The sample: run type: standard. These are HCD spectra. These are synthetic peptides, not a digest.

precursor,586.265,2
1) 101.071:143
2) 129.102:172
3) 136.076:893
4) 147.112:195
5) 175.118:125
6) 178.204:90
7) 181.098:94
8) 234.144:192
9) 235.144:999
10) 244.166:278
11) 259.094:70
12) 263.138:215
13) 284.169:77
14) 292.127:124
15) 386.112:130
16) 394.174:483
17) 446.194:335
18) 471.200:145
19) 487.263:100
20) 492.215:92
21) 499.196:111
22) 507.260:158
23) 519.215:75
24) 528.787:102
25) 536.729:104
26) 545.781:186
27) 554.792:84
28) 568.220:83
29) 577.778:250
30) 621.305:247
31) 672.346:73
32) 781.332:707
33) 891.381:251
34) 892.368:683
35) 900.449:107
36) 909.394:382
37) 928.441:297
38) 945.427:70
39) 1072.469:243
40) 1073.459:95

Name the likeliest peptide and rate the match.
VYQC[+57.0215]NIC[+57.0215]SK
Posterior probability: 0.99

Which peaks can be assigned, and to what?
147.112	y1 +K
234.144	y2 +S
394.174	y3 +C[+57.0215]
507.260	y4 +I
621.305	y5 +N
781.332	y6 +C[+57.0215]
909.394	y7 +Q
1072.469	y8 +Y
536.729	y8++
263.138	b2 +VY
129.102	y1-H2O
891.381	y7-H2O
892.368	y7-NH3
446.194	y7-H2O++
235.144	a2
292.127	int. YQ
101.071	imm. Q
136.076	imm. Y